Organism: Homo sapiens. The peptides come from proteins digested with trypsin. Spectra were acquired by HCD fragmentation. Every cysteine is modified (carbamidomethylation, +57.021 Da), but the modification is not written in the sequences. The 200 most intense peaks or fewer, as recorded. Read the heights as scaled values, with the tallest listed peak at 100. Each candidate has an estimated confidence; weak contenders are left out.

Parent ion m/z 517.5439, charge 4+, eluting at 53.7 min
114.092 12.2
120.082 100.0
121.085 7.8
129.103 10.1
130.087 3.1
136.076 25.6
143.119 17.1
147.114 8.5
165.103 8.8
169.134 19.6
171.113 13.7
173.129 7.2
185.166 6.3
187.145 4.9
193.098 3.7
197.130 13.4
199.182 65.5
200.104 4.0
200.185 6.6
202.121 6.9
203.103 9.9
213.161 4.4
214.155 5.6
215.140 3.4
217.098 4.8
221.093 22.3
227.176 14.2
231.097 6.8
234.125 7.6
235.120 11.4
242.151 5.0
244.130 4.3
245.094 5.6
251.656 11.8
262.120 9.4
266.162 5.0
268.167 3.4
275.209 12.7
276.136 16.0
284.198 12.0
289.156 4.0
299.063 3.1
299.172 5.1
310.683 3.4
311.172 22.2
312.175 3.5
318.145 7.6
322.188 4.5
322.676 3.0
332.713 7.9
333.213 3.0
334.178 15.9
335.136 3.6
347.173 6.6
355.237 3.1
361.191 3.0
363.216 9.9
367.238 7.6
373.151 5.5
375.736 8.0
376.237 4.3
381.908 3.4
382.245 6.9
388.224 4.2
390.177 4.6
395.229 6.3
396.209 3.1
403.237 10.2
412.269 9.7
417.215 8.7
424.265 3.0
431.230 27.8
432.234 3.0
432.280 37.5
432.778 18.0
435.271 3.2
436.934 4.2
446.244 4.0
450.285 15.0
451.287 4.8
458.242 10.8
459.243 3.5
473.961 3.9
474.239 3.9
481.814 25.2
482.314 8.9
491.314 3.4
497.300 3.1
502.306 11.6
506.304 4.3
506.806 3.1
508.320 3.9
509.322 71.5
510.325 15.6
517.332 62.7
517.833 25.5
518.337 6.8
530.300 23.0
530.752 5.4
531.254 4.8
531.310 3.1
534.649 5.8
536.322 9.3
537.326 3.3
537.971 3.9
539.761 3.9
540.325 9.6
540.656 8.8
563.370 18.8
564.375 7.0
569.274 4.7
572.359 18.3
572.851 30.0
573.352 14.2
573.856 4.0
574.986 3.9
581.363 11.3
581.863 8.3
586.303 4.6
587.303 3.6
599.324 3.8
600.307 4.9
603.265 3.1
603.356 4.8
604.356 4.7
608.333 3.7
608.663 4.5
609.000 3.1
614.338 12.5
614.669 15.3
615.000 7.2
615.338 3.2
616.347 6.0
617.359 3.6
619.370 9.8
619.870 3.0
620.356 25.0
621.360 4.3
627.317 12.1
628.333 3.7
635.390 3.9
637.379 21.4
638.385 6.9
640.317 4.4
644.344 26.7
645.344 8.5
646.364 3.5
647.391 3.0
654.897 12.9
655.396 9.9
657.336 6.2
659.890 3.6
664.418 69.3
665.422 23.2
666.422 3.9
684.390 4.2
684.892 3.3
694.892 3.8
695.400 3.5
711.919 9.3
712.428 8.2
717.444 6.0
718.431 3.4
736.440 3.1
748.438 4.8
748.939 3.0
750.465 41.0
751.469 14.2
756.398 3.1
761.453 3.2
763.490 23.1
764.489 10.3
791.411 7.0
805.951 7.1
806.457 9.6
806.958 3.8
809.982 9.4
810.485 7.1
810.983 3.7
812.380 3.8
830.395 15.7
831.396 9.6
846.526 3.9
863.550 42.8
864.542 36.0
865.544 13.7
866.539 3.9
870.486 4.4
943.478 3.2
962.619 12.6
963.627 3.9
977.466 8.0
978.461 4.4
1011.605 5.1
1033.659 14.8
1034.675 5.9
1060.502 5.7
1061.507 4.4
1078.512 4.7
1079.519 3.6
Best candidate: LITEDKEGGLFTVTLFRK - firm, 99%
Modified residues: none; Chemical formula: C95H155N23O28; Share of listed intensity explained: 28%; Bond coverage: 13 of 17
What each peak is:
120.082: immonium F
121.085: immonium F isotope
129.103: y1-18
130.087: y1-17
147.114: y1
199.182: a2
200.185: a2 isotope
227.176: b2
332.713: y5(2+)
333.213: y5(2+) isotope
382.245: y6(2+)
424.265: y7-17(2+)
450.285: y3
451.287: y3 isotope
497.300: y8-18(2+)
506.304: y8(2+)
506.806: y8(2+) isotope
563.370: y4
564.375: y4 isotope
614.338: y16(3+)
614.669: y16(3+) isotope
615.000: y16(3+) 2nd isotope
615.338: y16(3+) 3rd isotope
647.391: y5-17
664.418: y5
665.422: y5 isotope
666.422: y5 2nd isotope
684.390: y12(2+)
684.892: y12(2+) isotope
748.438: y13(2+)
748.939: y13(2+) isotope
763.490: y6
764.489: y6 isotope
805.951: y14(2+)
806.457: y14(2+) isotope
806.958: y14(2+) 2nd isotope
846.526: y7-18
864.542: y7
865.544: y7 isotope
866.539: y7 2nd isotope
870.486: y15(2+)
943.478: b9
1011.605: y8